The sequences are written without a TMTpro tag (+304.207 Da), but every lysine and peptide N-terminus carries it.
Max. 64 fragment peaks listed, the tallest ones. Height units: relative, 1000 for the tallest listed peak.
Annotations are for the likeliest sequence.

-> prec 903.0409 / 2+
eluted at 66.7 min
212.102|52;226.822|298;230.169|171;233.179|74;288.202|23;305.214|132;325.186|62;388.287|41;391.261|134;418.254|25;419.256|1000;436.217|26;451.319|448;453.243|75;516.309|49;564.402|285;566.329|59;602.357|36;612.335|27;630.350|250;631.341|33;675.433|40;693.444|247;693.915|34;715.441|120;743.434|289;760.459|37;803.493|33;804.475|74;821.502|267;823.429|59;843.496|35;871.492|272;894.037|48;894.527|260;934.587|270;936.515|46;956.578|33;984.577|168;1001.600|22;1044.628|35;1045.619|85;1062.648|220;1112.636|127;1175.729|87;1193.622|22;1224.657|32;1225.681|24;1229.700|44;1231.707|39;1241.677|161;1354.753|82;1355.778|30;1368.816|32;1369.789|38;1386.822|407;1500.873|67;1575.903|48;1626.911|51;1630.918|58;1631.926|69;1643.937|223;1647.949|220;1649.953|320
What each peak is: y1+ 451.319, y2+ 564.402, y3+ 693.444, y4+ 821.502, y5+ 934.587, y6+ 1062.648, y7+ 1175.729, y9+ 1386.822, y9++ 693.915, b1+ 419.256, b2+ 516.309, b3+ 630.350, b4+ 743.434, b5+ 871.492, b6+ 984.577, b7+ 1112.636, b8+ 1241.677, b9+ 1354.753, y3-H2O+ 675.433, y4-H2O+ 803.493, y4-NH3+ 804.475, y6-H2O+ 1044.628, y6-NH3+ 1045.619, y9-H2O+ 1368.816, y9-NH3+ 1369.789, b3-H2O+ 612.335, b8-NH3+ 1224.657, a1+ 391.261, a3+ 602.357, a4+ 715.441, a5+ 843.496, a6+ 956.578, p-H2O++ 894.037, p-NH3++ 894.527, internal PN 212.102, internal PNI 325.186, internal PNIQ 453.243, internal PNIQL 566.329, tag ion 305.214
Peptide call: NPNIQLQELK (very strong)
Calculated mass: 1804.0704 Da; Precursor error: -1.7 ppm; Matched intensity: 75%; Bonds covered: 9 of 9; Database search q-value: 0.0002; Source protein: Phospholipase D family protein (Bd1516, Q6MMV7); Residues: 422-431; Precursor neutral mass: 1804.067 Da; Order not shown by the fragments: none

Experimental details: Sample: Bdellovibrio bacteriovorus HD100. The sample: strain: HD100 and K-12 MG1655; material: cell pellet; genotype: wild type; medium: Ca/HEPES buffer. Proteins were digested with trypsin. The instrument was Orbitrap Fusion Lumos.